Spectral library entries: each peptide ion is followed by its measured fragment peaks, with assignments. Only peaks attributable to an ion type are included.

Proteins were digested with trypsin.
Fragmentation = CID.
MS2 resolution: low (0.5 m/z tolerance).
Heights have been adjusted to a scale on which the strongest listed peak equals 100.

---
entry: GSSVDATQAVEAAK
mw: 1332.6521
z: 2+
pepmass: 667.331
mass_to_charge: [289.23, 313.21, 400.30, 418.29, 428.21, 446.26, 493.34, 499.27, 517.29, 542.87, 586.43, 588.28, 589.33, 699.44, 716.45, 717.46, 746.30, 799.44, 817.47, 818.49, 870.54, 888.53, 889.54, 898.42, 916.42, 985.56, 1003.53, 1004.54, 1045.54, 1102.63, 1187.59, 1188.53]
rel: [10, 13, 12, 43, 9, 7, 11, 12, 32, 9, 39, 46, 8, 9, 47, 11, 8, 9, 93, 20, 11, 47, 13, 15, 19, 17, 100, 27, 9, 11, 19, 9]
ann: ["y3+", "b4-H2O+", "y4-H2O+ or y8-H2O++", "y4+", "b5-H2O+", "b5+", "y10-H2O++", "b6-H2O+", "y5+ or b6+", "y11-H2O++", "y12-H2O++", "y6+", "y6+ isotope", "y7-NH3+", "y7+", "y7+ isotope", "b8+", "b9-H2O+ or y8-H2O+", "y8+", "y8+ isotope", "y9-H2O+", "y9+", "y9+ isotope", "b10-H2O+", "b10+", "y10-H2O+", "y10+", "y10+ isotope", "b11+", "y11+", "b13+", "b13+ isotope"]
Posterior probability: 99%

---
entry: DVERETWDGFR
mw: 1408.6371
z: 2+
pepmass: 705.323
mass_to_charge: [344.25, 362.34, 379.30, 380.30, 494.33, 500.31, 533.70, 629.40, 730.40, 781.39, 782.49, 898.54, 910.38, 911.43, 916.42, 917.47, 1014.46, 1031.44, 1032.45, 1049.55, 1050.49, 1088.51, 1178.58, 1207.63, 1235.62, 1236.57]
rel: [10, 4, 93, 15, 6, 5, 23, 7, 4, 18, 5, 4, 14, 5, 34, 17, 6, 100, 40, 6, 5, 6, 4, 4, 5, 4]
ann: ["b3+", "y3-NH3+", "y3+", "y3+ isotope", "y4+", "b4+", "y8++", "b5+", "b6+", "y6+", "y6+ isotope", "b7-H2O+", "y7+", "y7+ isotope", "b7+", "b7+ isotope", "b8-NH3+", "b8+", "b8+ isotope", "y8-NH3+", "y8-NH3+ isotope", "b9+", "y9-NH3+", "a10+", "b10+", "b10+ isotope"]
Posterior probability: 99%

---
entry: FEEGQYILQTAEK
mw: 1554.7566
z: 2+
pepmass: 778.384
mass_to_charge: [249.16, 277.18, 347.26, 406.26, 448.32, 558.36, 559.37, 573.31, 576.37, 577.36, 591.34, 640.60, 689.45, 690.47, 802.56, 803.52, 850.45, 867.38, 868.50, 963.51, 965.59, 966.58, 980.52, 981.49, 1093.72, 1094.59, 1108.64, 1109.59, 1133.66, 1150.61, 1151.63, 1279.71, 1280.73]
rel: [7, 12, 8, 8, 23, 8, 13, 10, 30, 7, 13, 11, 100, 21, 54, 18, 6, 20, 10, 6, 85, 26, 12, 7, 9, 6, 10, 7, 7, 37, 15, 33, 20]
ann: ["a2+", "b2+", "y3+", "b3+", "y4+", "y5-H2O+", "y5-NH3+", "b5-H2O+", "y5+", "y5+ isotope", "b5+", "y11++", "y6+", "y6+ isotope", "y7+", "y7+ isotope", "b7-NH3+", "b7+", "b7+ isotope", "b8-NH3+", "y8+", "y8+ isotope", "b8+", "b8+ isotope", "y9+", "y9+ isotope", "b9+", "b9+ isotope", "y10-NH3+", "y10+", "y10+ isotope", "y11+", "b11+"]
Posterior probability: 99%